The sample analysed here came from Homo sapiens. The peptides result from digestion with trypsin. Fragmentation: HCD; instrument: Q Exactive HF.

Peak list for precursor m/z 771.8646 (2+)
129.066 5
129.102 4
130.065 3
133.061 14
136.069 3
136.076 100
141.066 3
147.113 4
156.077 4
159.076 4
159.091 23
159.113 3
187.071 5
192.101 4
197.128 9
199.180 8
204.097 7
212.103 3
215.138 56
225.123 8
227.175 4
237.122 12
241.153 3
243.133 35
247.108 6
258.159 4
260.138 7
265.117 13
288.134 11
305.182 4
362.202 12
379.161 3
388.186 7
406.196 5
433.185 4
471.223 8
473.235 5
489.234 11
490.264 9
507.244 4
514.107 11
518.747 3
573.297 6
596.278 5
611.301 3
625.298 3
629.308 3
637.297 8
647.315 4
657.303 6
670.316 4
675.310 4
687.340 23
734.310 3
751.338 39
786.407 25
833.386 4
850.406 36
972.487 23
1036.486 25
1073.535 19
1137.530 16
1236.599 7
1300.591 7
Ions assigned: 147.113 is y1; 305.182 is y3; 362.202 is y4; 490.264 is y5; 637.297 is y6; 751.338 is y7; 850.406 is y8; 1036.486 is y9; 518.747 is y9^2; 1137.530 is y10; 1300.591 is y11; 243.133 is b2; 406.196 is b3; 507.244 is b4; 129.102 is y1-H2O; 473.235 is y5-NH3; 573.297 is y6-CH4SO; 687.340 is y7-CH4SO; 734.310 is y7-NH3; 786.407 is y8-CH4SO; 833.386 is y8-NH3; 972.487 is y9-CH4SO; 1073.535 is y10-CH4SO; 1236.599 is y11-CH4SO; 225.123 is b2-H2O; 388.186 is b3-H2O; 489.234 is b4-H2O; 675.310 is b5-H2O; 215.138 is a2; 141.066 is int. GT-H2O; 159.076 is int. GT; 237.122 is int. YT-CO; 247.108 is int. YT-H2O; 260.138 is int. TW-CO; 265.117 is int. YT; 288.134 is int. TW; 136.076 is imm. Y; 159.091 is imm. W
Possible identities:
- ELYTWVNM[Oxidation]QGGTK (99%)
Chemical formula: C68H103N17O22S
Calculated monoisotopic mass: 1541.7184 Da
Error: -2.5 ppm
Explained intensity: 82%
Bonds covered: 10 of 12
From protein: Serine/threonine-protein kinase Nek9 (NEK9, Q8TD19)
Location: 389-401
Species: Homo sapiens
Measured neutral mass: 1541.715 Da